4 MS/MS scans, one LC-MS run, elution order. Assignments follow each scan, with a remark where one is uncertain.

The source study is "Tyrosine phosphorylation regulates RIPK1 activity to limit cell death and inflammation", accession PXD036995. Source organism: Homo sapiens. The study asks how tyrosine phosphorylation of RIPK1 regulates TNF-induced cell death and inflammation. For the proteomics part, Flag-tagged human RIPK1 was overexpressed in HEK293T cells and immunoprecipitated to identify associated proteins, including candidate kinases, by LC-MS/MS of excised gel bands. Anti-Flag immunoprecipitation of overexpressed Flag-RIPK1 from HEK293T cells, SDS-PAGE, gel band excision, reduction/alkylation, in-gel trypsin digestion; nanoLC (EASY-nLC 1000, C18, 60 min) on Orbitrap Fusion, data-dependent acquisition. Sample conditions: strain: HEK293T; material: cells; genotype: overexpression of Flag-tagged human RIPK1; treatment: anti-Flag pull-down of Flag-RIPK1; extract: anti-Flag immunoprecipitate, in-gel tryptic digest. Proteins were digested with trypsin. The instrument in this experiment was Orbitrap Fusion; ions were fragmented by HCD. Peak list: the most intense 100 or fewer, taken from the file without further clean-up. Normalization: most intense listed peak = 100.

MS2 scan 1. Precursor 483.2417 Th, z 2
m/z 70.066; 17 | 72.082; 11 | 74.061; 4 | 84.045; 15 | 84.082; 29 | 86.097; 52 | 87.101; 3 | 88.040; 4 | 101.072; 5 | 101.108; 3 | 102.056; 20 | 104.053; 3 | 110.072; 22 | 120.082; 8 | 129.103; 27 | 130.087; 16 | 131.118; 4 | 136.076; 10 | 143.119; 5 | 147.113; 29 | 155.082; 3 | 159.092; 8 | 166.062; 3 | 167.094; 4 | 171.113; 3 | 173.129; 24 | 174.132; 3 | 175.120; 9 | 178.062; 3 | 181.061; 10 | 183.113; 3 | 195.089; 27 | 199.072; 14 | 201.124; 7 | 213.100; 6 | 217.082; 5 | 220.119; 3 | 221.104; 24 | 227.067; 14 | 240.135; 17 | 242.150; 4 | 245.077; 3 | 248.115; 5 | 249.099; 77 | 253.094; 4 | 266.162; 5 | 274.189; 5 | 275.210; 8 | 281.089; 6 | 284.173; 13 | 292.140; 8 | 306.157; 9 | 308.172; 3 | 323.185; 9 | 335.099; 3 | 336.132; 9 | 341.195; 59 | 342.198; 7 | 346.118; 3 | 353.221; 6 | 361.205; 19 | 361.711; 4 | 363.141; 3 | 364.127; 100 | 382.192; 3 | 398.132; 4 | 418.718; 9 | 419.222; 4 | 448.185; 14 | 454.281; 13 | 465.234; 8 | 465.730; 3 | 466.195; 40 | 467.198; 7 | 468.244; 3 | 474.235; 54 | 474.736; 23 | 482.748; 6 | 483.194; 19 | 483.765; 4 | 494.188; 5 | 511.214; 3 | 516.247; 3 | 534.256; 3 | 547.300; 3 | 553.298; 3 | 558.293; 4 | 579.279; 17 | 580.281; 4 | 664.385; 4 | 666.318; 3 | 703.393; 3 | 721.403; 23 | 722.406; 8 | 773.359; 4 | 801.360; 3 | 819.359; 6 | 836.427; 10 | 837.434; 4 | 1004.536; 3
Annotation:
m/z 84.045: Imm-E-H2O
m/z 84.082: Imm-K-NH3
m/z 86.097: Imm-L/I
m/z 87.101: Imm-L/I isotope
m/z 88.040: Imm-D
m/z 101.108: Imm-K
m/z 102.056: a1+
m/z 110.072: Imm-H
m/z 129.103: y1-H2O+
m/z 130.087: y1-NH3+
m/z 147.113: y1+
m/z 217.082: a2+
m/z 227.067: b2-H2O+
m/z 245.077: b2+
m/z 266.162: y2-H2O+
m/z 284.173: y2+
m/z 308.172: int. LGH
m/z 323.185: y3-H2O+
m/z 341.195: y3+
m/z 342.198: y3+ isotope
m/z 361.205: y7++
m/z 418.718: y8++
m/z 419.222: y8++ isotope
m/z 454.281: y4+
m/z 474.235: prec-H2O++
m/z 474.736: prec-H2O++ isotope
m/z 494.188: b5-H2O+
m/z 664.385: y6+
m/z 721.403: y7+
m/z 722.406: y7+ isotope
m/z 801.360: b8-H2O+
m/z 819.359: b8+
m/z 836.427: y8+
m/z 837.434: y8+ isotope
Peptide call: EDGN[Ammonia-loss]ILGHK 75%; alternatively none of these 25%

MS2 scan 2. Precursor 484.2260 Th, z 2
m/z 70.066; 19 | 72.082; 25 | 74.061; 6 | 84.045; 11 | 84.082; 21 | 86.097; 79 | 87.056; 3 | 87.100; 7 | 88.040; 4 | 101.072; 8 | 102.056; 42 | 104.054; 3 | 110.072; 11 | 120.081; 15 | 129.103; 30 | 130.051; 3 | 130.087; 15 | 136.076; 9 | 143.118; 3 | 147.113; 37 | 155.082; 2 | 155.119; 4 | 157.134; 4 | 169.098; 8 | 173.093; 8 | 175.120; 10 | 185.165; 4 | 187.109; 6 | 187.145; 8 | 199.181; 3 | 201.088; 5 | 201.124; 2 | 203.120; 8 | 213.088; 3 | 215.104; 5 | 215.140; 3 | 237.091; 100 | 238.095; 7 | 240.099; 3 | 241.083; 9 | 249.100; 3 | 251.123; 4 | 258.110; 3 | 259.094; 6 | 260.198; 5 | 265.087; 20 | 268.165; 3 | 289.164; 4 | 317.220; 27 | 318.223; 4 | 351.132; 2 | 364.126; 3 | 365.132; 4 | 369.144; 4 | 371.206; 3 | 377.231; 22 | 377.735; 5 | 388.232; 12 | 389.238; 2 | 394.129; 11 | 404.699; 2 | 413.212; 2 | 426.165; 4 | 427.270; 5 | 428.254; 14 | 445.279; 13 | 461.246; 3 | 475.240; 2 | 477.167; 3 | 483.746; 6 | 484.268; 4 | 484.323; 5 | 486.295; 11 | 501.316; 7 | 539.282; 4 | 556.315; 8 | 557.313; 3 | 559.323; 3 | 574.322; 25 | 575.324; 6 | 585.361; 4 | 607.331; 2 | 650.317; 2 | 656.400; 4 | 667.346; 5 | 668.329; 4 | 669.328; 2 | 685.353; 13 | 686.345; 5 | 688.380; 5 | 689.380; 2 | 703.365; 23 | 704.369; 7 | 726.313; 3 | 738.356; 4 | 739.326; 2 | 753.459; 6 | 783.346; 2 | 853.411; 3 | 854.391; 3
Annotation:
m/z 84.045: Imm-E-H2O
m/z 84.082: Imm-K-NH3
m/z 86.097: Imm-L/I
m/z 87.100: Imm-L/I isotope
m/z 101.072: Imm-Q
m/z 102.056: Imm-E
m/z 129.103: y1-H2O+
m/z 130.087: y1-NH3+
m/z 147.113: y1+
m/z 237.091: a2+
m/z 238.095: a2+ isotope
m/z 240.099: int. EQ-H2O
m/z 241.083: int. EE-H2O
m/z 258.110: int. EQ
m/z 259.094: int. EE
m/z 260.198: y2+
m/z 265.087: b2+
m/z 317.220: y3+
m/z 318.223: y3+ isotope
m/z 394.129: b3+
m/z 427.270: y4-H2O+
m/z 428.254: y4-NH3+
m/z 445.279: y4+
m/z 556.315: y5-H2O+
m/z 557.313: y5-H2O+ isotope
m/z 574.322: y5+
m/z 575.324: y5+ isotope
m/z 685.353: y6-H2O+
m/z 686.345: y6-NH3+
m/z 703.365: y6+
m/z 704.369: y6+ isotope
Peptide call: C[Trioxidation]LEEQGLK 85%; alternatively none of these 15%

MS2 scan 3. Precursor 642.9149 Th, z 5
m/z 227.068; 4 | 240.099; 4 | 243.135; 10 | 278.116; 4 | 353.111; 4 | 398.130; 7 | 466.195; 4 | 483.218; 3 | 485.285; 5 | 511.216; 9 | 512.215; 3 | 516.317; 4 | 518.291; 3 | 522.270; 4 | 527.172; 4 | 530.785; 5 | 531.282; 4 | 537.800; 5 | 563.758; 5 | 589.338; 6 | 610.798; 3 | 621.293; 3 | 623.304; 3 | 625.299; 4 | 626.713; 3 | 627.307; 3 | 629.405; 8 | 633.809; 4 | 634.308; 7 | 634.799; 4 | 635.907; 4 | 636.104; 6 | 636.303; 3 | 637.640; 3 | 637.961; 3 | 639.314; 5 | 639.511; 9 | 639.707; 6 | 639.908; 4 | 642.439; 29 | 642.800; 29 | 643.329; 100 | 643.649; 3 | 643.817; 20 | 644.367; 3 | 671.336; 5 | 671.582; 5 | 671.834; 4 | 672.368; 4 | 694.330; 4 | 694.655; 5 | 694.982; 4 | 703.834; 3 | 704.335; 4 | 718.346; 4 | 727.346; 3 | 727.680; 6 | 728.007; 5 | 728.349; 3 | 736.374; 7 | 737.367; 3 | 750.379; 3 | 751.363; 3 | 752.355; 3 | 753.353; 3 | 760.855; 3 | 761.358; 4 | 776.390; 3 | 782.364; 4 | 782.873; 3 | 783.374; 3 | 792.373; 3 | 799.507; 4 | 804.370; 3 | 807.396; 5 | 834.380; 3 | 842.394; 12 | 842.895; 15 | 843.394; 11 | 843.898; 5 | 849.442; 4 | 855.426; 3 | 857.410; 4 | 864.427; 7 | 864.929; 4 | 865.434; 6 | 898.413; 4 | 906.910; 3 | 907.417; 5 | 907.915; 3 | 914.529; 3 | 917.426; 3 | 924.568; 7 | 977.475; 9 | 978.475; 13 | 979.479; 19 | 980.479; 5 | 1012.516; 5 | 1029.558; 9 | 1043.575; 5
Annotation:
m/z 227.068: b2-H2O+
m/z 398.130: b4-H2O+
m/z 511.216: b5-H2O+
m/z 512.215: b5-H2O+ isotope
m/z 518.291: y4+
m/z 530.785: b10-NH3++
m/z 589.338: y5+
m/z 639.314: prec-H2O^5
m/z 639.511: prec-NH3^5
m/z 639.707: prec-NH3^5 isotope
m/z 639.908: prec-NH3^5 2nd isotope
m/z 672.368: y6-CH4SO+
m/z 718.346: y6-H2O+
m/z 736.374: y6+
m/z 792.373: y19+++
m/z 849.442: y7+
m/z 898.413: b23+++
m/z 1012.516: y8+
Peptide call: EDGNILGHKLEYNYN[Deamidated]SHNVYIM[Oxidation]ADKQK 35%; alternatively EDGNILGHKLEYN[Deamidated]YNSHNVYIM[Oxidation]ADKQK 25%; alternatively EDGNILGHKLEYNYNSHN[Deamidated]VYIM[Oxidation]ADKQK 15%; alternatively EDGNILGHKLEYNYNSHNVYIM[Oxidation]ADKQK at M+1 10%; alternatively none of these 15%

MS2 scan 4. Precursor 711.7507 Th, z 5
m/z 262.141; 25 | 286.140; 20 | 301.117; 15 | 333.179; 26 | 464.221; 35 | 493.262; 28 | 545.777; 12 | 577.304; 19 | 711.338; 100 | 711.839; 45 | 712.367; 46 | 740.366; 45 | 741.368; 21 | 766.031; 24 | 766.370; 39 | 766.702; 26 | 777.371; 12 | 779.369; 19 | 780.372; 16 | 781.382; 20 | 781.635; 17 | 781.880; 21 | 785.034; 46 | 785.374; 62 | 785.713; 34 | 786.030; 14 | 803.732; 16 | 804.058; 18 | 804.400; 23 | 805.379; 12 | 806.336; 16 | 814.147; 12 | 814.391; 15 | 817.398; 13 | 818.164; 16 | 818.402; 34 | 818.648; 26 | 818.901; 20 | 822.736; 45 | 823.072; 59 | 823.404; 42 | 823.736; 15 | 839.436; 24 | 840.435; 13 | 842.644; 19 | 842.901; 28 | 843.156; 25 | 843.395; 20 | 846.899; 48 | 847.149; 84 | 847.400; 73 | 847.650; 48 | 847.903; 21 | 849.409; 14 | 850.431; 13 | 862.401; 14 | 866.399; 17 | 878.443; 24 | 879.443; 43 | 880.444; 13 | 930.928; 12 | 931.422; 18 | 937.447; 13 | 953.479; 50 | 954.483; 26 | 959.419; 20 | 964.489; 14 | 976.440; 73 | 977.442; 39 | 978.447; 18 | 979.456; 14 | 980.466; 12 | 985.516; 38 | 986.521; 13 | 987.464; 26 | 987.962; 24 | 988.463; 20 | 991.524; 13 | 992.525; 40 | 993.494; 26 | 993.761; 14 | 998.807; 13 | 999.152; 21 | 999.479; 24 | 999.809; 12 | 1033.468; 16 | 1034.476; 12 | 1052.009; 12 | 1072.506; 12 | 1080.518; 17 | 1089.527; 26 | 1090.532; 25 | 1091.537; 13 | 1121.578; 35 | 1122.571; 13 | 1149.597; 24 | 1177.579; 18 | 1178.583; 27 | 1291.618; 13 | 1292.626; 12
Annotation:
m/z 262.141: y2+
m/z 286.140: b3+
m/z 333.179: y3+
m/z 464.221: y4+
m/z 545.777: y9++
m/z 577.304: y5+
m/z 740.366: y6+
m/z 741.368: y6+ isotope
m/z 766.031: y18+++
m/z 766.370: y18+++ isotope
m/z 766.702: y18+++ 2nd isotope
m/z 785.034: y19+++
m/z 785.374: y19+++ isotope
m/z 785.713: y19+++ 2nd isotope
m/z 805.379: b7+
m/z 822.736: y20+++
m/z 823.072: y20+++ isotope
m/z 823.404: y20+++ 2nd isotope
m/z 823.736: y20+++ 3rd isotope
m/z 839.436: y7+
m/z 840.435: y7+ isotope
m/z 862.401: b8+
m/z 866.399: y14++
m/z 930.928: y15++
m/z 931.422: y15++ isotope
m/z 953.479: y8+
m/z 954.483: y8+ isotope
m/z 959.419: b9-NH3+
m/z 976.440: b9+
m/z 977.442: b9+ isotope
m/z 978.447: b9+ 2nd isotope
m/z 979.456: b9+ 3rd isotope
m/z 987.464: y16++
m/z 987.962: y16++ isotope
m/z 988.463: y16++ 2nd isotope
m/z 993.494: b25+++
m/z 998.807: y25+++
m/z 1072.506: b10-NH3+
m/z 1089.527: b10+
m/z 1090.532: b10+ isotope
m/z 1091.537: b10+ 2nd isotope
m/z 1177.579: y10+
m/z 1291.618: y11+
m/z 1292.626: y11+ isotope
Peptide call: GIDFKEDGNILGHK[Carbamidomethyl]LEYNYNSHNVYIMADK 50%; alternatively GIDFKEDGNILGH[Carbamidomethyl]KLEYNYNSHNVYIMADK 25%; alternatively none of these 25%
The site of the modification is ambiguous.